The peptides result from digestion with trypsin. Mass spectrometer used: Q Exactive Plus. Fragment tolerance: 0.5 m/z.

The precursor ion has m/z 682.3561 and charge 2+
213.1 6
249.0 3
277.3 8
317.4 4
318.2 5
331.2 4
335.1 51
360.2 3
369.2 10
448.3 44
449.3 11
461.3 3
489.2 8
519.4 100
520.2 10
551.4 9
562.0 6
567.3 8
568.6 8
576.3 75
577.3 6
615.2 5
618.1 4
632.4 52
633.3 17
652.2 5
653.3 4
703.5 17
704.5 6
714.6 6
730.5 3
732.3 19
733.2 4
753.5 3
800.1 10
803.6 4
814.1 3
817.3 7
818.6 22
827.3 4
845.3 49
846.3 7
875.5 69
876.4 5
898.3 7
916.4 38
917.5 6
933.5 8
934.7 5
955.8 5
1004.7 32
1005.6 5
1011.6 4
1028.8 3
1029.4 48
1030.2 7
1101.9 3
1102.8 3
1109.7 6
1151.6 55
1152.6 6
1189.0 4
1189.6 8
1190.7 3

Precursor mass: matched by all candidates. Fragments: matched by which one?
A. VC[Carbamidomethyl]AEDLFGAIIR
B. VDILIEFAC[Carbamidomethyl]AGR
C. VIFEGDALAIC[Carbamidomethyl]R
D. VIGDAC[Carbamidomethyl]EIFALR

C.

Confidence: very high
Assigned peaks: 335.1 = y2, 448.3 = y3, 519.4 = y4, 632.4 = y5, 703.5 = y6, 818.6 = y7, 875.5 = y8, 1004.7 = y9, 1151.6 = y10, 576.3 = y10^2+, 213.1 = b2, 360.2 = b3, 489.2 = b4, 732.3 = b7, 845.3 = b8, 916.4 = b9, 1029.4 = b10, 1189.6 = b11, 318.2 = y2-17, 567.3 = y10-18^2+, 1011.6 = b10-18, 461.3 = a4, 449.3 = y3 isotope, 520.2 = y4 isotope, 633.3 = y5 isotope, 733.2 = b7 isotope, 846.3 = b8 isotope, 876.4 = y8 isotope, 917.5 = b9 isotope, 1005.6 = y9 isotope, 1030.2 = b10 isotope, 1152.6 = y10 isotope, 1190.7 = b11 isotope